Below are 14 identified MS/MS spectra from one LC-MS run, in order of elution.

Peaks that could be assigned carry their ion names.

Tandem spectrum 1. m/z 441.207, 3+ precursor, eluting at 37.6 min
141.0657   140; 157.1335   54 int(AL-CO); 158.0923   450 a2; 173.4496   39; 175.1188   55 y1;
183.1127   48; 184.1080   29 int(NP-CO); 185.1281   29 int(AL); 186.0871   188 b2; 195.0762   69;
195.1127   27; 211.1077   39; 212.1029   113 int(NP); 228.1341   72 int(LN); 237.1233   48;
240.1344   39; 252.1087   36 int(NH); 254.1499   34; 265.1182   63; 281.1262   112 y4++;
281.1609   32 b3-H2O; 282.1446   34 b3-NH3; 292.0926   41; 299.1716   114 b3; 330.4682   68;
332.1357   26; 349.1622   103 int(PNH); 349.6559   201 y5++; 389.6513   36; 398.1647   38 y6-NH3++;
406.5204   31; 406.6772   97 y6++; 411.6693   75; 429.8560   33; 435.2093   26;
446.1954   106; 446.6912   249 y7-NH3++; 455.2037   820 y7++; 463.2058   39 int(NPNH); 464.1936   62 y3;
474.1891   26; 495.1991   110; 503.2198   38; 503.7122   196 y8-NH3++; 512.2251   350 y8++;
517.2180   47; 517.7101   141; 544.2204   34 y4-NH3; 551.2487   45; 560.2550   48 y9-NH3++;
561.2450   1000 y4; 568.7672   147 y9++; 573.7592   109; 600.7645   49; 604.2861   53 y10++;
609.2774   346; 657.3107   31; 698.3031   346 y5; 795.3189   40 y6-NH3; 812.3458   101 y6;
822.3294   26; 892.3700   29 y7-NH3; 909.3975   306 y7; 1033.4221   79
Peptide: NALNPNHPC[+58.0055]QR
Estimated confidence: 90%
Not ruled out: none found

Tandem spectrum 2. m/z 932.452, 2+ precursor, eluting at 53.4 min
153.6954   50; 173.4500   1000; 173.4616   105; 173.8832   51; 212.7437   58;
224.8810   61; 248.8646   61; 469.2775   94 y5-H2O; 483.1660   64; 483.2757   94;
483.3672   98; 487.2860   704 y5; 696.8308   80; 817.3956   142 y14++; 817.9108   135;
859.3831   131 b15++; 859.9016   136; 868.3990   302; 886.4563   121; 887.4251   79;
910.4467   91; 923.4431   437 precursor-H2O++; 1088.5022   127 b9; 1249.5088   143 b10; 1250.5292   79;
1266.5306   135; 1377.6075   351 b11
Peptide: TEIERGQC[+58.0055]LC[+58.0055]KPGSVK
Estimated confidence: 90%
Not ruled out: none found

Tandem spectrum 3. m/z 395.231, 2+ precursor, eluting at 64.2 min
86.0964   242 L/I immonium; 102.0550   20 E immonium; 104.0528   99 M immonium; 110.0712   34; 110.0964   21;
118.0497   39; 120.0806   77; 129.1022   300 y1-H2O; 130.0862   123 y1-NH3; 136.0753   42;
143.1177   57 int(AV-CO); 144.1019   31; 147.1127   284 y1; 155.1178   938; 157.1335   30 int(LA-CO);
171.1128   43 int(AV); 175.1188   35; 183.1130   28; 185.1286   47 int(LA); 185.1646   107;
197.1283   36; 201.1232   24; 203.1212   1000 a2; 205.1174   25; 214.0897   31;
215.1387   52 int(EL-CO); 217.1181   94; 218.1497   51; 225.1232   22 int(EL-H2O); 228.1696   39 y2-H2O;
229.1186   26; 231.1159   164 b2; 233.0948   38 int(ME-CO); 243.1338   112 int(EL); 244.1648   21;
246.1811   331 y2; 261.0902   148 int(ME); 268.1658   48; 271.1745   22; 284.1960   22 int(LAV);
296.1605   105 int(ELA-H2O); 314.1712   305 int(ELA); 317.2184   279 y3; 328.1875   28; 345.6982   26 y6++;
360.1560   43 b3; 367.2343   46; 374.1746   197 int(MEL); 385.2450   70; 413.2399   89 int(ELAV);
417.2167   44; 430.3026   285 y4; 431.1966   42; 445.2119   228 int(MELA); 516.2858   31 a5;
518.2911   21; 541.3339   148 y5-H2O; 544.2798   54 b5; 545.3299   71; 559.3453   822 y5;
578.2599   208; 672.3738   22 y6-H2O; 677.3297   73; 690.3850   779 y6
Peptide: VMELAVK
Estimated confidence: 99%
Not ruled out: none found
Matched intensity: 74%

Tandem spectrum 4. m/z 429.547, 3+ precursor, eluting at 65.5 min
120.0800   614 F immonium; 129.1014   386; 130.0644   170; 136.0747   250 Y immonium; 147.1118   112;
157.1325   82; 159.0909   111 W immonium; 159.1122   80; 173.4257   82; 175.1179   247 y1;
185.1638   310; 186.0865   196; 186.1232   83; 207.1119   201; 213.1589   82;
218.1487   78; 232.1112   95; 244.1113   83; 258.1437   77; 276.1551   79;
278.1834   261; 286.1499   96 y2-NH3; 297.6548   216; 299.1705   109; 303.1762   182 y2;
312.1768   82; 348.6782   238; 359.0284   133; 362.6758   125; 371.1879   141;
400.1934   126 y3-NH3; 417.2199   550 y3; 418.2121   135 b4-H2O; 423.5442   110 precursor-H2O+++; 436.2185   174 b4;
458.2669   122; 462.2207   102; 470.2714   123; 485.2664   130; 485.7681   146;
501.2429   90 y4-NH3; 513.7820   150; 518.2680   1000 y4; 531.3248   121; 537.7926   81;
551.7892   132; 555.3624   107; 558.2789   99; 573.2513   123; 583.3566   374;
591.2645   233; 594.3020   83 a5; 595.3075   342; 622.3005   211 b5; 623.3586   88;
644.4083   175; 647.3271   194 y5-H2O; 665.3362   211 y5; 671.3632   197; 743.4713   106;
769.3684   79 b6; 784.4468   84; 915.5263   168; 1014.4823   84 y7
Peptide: SGKYWFTNQR
Estimated confidence: 99%
Not ruled out: none found
Matched intensity: 40%

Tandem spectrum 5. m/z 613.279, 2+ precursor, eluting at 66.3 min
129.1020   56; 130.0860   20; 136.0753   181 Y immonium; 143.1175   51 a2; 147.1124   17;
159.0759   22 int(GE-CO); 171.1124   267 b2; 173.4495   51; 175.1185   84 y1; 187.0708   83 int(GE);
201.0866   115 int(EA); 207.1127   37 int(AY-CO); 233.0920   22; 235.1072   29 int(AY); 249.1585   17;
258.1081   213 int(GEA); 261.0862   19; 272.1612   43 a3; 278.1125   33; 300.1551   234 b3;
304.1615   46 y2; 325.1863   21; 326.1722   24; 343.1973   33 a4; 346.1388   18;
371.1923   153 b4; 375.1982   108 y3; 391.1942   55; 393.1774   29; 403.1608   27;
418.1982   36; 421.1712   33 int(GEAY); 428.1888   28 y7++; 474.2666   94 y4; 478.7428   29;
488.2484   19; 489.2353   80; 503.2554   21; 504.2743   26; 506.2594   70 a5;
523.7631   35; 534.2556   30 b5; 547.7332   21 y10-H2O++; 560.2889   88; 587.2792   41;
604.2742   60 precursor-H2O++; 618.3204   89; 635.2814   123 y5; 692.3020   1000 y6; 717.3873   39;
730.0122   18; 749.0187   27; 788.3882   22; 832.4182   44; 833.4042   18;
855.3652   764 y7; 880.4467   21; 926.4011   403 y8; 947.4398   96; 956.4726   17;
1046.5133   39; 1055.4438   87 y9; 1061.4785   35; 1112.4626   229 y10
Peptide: LGEAYGC[+58.0055]VAER
Estimated confidence: 90%
Not ruled out: none found

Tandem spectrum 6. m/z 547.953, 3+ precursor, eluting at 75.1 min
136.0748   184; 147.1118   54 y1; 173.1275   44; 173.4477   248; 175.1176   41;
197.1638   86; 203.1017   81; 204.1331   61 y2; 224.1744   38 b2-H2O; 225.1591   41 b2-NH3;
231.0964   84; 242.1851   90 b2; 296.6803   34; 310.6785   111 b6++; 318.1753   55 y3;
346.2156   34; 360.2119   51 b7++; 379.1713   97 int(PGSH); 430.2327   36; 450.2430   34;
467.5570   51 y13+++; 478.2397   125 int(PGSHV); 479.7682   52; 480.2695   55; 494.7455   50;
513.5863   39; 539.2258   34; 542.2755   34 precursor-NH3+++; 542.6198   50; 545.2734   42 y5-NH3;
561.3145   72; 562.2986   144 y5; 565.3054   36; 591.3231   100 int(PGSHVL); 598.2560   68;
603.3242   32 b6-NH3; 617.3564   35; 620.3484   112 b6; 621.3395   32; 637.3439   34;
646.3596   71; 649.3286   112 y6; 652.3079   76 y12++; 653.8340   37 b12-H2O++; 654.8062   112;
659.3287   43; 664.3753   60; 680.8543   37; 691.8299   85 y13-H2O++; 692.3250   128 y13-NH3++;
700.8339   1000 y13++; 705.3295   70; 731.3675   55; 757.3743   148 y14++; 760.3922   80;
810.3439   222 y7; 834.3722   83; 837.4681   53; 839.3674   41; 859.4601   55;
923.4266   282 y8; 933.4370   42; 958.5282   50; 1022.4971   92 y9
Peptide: KLPGSHVLC[+58.0055]SPFNGK
Estimated confidence: 90%
Not ruled out: none found

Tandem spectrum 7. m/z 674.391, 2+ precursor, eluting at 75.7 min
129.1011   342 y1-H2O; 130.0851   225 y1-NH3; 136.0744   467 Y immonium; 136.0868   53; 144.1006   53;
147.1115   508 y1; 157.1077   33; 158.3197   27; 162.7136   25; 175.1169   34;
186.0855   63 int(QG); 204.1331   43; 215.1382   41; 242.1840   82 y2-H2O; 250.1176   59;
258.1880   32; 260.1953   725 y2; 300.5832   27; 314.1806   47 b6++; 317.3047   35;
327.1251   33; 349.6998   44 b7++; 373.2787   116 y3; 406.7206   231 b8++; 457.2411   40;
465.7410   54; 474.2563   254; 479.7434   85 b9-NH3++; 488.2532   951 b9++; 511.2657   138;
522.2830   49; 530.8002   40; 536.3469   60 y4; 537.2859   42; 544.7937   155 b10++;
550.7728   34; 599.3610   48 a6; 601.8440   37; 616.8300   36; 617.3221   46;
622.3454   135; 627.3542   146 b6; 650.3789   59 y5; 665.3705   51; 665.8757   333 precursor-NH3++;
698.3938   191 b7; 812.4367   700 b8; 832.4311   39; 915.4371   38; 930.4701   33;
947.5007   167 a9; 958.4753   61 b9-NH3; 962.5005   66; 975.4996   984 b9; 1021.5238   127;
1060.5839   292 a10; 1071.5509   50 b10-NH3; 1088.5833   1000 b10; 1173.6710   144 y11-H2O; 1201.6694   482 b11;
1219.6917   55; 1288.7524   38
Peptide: RATQGLANYIIK
Estimated confidence: 99%
Not ruled out: none found
Matched intensity: 83%

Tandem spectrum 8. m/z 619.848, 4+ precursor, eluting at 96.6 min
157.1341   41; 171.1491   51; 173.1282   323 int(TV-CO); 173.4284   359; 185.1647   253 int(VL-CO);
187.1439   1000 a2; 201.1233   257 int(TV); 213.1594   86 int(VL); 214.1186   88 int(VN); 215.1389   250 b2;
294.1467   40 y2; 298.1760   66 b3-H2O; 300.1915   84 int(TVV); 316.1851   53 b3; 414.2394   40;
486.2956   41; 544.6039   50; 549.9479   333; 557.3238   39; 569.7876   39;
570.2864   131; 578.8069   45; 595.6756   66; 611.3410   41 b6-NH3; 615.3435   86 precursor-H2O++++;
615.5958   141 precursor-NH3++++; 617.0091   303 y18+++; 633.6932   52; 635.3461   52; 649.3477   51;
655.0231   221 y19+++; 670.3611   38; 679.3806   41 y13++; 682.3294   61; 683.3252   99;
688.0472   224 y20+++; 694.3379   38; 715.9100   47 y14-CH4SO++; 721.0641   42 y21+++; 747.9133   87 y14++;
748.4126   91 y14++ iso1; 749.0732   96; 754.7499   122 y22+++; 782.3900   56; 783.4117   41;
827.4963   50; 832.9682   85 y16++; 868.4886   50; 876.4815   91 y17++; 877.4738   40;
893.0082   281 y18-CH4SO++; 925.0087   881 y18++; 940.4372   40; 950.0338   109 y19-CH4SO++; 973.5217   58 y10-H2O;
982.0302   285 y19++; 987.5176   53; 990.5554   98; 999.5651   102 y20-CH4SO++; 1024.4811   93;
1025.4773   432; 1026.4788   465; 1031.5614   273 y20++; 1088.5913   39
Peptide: TLTVVNPSGLHLRPAGVLSQAAM(+15.99)K
Estimated confidence: 90%
Not ruled out: none found
Matched intensity: 66%

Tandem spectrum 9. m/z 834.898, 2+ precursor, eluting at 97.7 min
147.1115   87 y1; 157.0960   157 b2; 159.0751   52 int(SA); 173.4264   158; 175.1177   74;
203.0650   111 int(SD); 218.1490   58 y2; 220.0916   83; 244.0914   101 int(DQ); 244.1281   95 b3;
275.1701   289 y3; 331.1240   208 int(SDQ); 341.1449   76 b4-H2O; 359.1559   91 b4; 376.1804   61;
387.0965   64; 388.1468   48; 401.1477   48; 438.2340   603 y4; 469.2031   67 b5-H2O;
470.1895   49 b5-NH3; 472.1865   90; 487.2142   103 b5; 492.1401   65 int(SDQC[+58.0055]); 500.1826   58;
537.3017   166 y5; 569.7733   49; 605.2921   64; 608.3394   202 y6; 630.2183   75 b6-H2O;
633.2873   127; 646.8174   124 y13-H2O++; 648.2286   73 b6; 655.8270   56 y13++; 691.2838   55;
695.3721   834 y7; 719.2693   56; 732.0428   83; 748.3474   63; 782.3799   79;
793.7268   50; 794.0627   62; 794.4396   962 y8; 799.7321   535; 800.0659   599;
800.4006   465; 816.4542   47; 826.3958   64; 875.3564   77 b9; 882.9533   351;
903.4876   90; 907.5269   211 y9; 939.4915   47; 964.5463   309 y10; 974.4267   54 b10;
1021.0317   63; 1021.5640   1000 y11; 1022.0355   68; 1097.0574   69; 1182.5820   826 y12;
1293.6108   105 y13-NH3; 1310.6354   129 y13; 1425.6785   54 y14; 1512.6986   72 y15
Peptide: GVSDQC[+58.0055]GGIVSAVYGAK
Estimated confidence: 90%
Not ruled out: none found

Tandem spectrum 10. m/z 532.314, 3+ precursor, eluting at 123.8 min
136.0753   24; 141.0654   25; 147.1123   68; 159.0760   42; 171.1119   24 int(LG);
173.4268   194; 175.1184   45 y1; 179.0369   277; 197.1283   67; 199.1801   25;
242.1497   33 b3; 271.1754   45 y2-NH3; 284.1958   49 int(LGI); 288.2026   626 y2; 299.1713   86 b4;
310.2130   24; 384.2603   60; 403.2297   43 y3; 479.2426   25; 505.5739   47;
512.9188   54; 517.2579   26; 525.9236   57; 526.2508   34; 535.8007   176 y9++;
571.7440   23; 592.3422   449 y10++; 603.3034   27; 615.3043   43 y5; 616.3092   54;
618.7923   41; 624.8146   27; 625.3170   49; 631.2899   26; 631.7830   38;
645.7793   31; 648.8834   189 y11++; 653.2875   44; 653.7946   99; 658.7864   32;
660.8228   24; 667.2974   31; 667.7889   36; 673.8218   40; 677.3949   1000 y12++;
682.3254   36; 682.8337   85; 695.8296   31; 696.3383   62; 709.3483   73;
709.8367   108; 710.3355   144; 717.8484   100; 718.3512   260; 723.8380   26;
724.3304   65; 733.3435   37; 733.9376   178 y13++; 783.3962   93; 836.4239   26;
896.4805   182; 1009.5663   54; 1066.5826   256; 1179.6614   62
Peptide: GALGILSVLRPDDLR
Estimated confidence: 99%
Not ruled out: none found
Matched intensity: 47%

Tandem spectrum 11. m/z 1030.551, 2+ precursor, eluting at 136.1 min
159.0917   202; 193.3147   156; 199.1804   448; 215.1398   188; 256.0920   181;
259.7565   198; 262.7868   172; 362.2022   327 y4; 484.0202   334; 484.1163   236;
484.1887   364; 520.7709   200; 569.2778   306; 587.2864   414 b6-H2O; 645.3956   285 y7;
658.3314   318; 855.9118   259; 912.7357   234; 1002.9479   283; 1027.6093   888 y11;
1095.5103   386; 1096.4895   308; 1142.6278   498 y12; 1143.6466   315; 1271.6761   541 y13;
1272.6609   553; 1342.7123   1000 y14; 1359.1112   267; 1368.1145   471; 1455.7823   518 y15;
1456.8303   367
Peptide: TGITTMIAEDPLTAVAIGTGK
Estimated confidence: 90%
Not ruled out: none found
Matched intensity: 40%

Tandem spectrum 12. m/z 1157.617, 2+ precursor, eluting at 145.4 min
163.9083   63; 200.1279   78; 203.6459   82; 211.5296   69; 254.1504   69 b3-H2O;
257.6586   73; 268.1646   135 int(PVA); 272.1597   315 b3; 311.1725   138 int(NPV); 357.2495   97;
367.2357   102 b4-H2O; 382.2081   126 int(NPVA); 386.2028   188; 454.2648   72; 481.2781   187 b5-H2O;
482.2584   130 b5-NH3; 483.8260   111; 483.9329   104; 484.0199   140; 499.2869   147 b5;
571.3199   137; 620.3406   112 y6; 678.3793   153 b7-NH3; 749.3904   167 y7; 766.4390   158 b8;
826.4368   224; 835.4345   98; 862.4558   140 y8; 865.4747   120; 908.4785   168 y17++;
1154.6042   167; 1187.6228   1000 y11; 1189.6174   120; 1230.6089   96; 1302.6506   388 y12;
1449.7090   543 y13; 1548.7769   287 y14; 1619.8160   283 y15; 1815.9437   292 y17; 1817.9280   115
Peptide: TGLINPVAVFDPVELEGTTVSR
Estimated confidence: 90%
Not ruled out: none found
Matched intensity: 70%

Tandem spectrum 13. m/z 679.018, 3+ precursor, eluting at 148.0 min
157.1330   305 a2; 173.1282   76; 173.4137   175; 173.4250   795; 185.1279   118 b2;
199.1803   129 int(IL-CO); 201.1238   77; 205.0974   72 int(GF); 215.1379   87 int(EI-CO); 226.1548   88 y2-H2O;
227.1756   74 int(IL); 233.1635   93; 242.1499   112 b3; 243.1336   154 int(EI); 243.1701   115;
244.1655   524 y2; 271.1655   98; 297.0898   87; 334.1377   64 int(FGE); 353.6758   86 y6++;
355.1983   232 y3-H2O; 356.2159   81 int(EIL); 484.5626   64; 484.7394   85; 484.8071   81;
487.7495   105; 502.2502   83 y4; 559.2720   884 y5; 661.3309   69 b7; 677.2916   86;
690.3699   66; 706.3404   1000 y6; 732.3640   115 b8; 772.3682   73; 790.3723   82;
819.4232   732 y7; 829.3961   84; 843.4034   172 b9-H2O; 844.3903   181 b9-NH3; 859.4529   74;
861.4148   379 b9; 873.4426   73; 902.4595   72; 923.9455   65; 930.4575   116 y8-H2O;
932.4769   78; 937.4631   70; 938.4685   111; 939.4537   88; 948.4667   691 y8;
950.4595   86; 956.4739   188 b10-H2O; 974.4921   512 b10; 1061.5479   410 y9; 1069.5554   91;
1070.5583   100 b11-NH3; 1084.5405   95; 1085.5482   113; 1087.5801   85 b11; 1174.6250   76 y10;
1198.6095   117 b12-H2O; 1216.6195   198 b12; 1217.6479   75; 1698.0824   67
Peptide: ALGFGTNAEILELFGEEPK
Estimated confidence: 99%
Not ruled out: none found
Matched intensity: 71%

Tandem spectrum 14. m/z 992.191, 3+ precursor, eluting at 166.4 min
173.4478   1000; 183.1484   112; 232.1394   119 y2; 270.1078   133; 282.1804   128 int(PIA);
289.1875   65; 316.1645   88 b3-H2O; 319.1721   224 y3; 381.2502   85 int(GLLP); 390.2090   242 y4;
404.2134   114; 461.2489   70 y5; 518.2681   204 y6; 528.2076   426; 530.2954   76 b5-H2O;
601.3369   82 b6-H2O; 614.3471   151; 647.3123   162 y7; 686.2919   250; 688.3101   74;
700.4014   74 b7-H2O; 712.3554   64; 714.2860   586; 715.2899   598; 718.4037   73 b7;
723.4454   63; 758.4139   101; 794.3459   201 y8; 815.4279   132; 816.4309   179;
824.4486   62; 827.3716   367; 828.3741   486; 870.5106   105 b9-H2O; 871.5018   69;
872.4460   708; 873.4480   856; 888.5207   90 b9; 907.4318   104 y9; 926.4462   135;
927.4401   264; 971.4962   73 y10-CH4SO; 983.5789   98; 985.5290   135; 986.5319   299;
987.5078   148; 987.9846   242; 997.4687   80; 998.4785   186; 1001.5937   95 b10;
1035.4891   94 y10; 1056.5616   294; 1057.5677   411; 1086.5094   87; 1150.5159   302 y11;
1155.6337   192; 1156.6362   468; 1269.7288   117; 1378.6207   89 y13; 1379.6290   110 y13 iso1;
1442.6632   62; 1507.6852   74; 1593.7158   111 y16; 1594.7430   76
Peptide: FSVLTAVGLLPIAVSGADIDQLM(+15.99)EGAASGR
Estimated confidence: 99%
Not ruled out: none found
Matched intensity: 23%

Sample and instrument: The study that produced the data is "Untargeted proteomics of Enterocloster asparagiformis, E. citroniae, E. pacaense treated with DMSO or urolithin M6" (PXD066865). Study of urolithin metabolism by gut Enterocloster species. Cultures of E. asparagiformis, E. citroniae and E. pacaense were treated with urolithin M6 or DMSO vehicle, and untargeted proteomics was used to find proteins induced by the urolithin, leading to a 10-hydroxy urolithin dehydroxylase operon (uxd). Anaerobic cultures treated 4 h with 50 µM urolithin M6 or DMSO; cells pelleted, PBS-washed, sonicated in Tris/NaCl lysis buffer with protease inhibitors; soluble proteins analysed by untargeted LC-MS/MS on an Orbitrap Fusion. Enzymatic digestion was performed using trypsin. The instrument was Orbitrap Fusion.